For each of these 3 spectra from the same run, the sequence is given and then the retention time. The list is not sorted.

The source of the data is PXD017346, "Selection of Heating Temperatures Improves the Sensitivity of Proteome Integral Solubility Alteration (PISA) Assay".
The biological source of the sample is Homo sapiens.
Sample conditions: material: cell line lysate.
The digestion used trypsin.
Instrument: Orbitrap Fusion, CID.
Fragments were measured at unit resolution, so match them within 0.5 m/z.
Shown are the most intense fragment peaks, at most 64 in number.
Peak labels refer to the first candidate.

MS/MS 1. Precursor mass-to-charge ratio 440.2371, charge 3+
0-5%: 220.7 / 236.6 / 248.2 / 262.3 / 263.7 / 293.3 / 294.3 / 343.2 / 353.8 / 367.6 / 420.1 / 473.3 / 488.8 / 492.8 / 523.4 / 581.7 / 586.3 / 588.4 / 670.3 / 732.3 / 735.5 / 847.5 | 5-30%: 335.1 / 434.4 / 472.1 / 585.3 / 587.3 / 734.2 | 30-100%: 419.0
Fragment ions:
236.6 → y3^2
293.3 → y4^2
335.1 → y2
343.2 → b1
434.4 → precursor-H2O^3
472.1 → y3
473.3 → y3 isotope
488.8 → y7^2
585.3 → y4
586.3 → y4 isotope
587.3 → b3
588.4 → b3 isotope
732.3 → y5
734.2 → b4
847.5 → b5
Likeliest peptide: (tmt)-LPM(ox)FLHC(cam)R
ID confidence: 99%
Elution time: 17.1 minutes

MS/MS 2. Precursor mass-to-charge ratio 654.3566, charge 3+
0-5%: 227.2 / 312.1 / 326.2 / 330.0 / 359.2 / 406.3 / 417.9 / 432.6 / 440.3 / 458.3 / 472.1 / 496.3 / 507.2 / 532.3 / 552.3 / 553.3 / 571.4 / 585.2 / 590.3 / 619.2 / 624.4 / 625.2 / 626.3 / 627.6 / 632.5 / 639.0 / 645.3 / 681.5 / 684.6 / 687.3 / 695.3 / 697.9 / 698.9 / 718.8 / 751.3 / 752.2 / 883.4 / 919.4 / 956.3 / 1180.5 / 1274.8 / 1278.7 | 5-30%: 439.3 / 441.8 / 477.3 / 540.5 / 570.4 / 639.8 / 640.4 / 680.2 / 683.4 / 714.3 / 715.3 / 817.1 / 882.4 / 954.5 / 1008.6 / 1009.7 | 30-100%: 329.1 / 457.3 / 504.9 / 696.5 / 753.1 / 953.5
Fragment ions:
329.1 → y3
359.2 → b1
441.8 → b6^2
457.3 → y4
458.3 → y4 isotope
477.3 → b7^2
504.9 → y9^2
540.5 → y10^2
552.3 → y5-H2O
553.3 → y5-H2O isotope
570.4 → y5
571.4 → y5 isotope
624.4 → y12^2
639.8 → b10^2
680.2 → y13-H2O^2 or y13-NH3^2
683.4 → y6
684.6 → y6 isotope
696.5 → b11^2
714.3 → b4
715.3 → b4 isotope
753.1 → b12^2
817.1 → b13^2
882.4 → b6
883.4 → b6 isotope
953.5 → b7
954.5 → b7 isotope
1008.6 → y9
1009.7 → y9 isotope
1278.7 → b10
Likeliest peptide: (tmt)-EPEEPAAPEVLLQPGR
ID confidence: 99%
Elution time: 24.3 minutes

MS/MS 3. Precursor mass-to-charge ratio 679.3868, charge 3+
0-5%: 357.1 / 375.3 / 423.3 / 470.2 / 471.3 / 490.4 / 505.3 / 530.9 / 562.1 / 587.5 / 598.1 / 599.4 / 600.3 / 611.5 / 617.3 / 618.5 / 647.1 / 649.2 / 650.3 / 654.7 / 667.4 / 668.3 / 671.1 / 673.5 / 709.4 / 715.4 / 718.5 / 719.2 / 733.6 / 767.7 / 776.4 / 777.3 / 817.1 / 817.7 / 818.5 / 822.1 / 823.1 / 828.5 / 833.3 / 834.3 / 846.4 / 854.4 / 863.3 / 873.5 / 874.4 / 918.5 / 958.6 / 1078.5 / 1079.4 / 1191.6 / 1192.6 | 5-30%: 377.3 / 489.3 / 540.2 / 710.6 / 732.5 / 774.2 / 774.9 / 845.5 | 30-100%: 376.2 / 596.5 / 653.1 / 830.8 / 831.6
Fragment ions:
376.2 → y1
377.3 → y1 isotope
423.3 → y5^2
489.3 → y2
490.4 → y2 isotope
540.2 → b8^2
596.5 → b9^2
599.4 → y3-H2O
617.3 → y3
618.5 → y3 isotope
653.1 → b10^2
715.4 → y4-NH3
732.5 → y4
733.6 → y4 isotope
774.2 → b12^2
776.4 → b5
777.3 → b5 isotope
830.8 → b13^2 or y13^2
845.5 → y5
863.3 → b6
1078.5 → b8
1191.6 → b9
1192.6 → b9 isotope
Likeliest peptide: (tmt)-M(ox)ANITSSQILDQLK(tmt)
ID confidence: 99%
Elution time: 34.3 minutes